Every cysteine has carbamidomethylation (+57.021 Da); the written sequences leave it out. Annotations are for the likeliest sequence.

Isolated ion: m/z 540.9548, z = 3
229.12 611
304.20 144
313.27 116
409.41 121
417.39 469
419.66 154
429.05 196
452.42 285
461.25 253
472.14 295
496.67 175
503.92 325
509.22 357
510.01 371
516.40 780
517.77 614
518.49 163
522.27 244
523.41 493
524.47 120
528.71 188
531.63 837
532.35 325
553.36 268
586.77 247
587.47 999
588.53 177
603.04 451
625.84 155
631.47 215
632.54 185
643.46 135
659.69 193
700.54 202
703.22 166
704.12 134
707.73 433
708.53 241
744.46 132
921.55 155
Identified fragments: y(2) +ER 304.20 | y(3) +L 417.39 | y(4) +V 516.40 | y(5) +A 587.47 | y(6) +L 700.54 | b(8) 921.55 | b(8) 2+ 461.25 | b(9) 2+ +L 517.77 | b(10) 2+ +A 553.36 | b(11) 2+ +V 603.04 | b(12) 2+ +L 659.69 | b(8)-H2O 2+ or b(4) 452.42 | y(5) iso1 588.53
Match: EQHGIINELAVLER, 90%
Modifications: none
Chemical formula: C70H117N21O23
Calculated monoisotopic mass: 1619.8631 Da
Share of listed intensity explained: 41%
Cleavages seen: 5 of 13
Source protein: Uncharacterized protein YfhH (yfhH, O31576)
Protein positions: 28-41
Measured neutral mass: 1619.843 Da
Peptide ends: one end was not made by the enzyme

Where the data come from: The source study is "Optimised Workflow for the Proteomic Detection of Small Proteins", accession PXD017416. The sample under study is from Bacillus subtilis subsp. subtilis str. 168. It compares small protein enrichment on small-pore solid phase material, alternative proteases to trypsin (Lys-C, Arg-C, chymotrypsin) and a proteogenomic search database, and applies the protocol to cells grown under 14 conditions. Experimental condition: strain: 168 trp+; material: cells (intracellular proteins); extract: Arg-C digest; method: LTQ Orbitrap Elite, CID. Proteolysis was carried out with trypsin. Fragmentation: CID. MS2 resolution: low (0.5 m/z tolerance).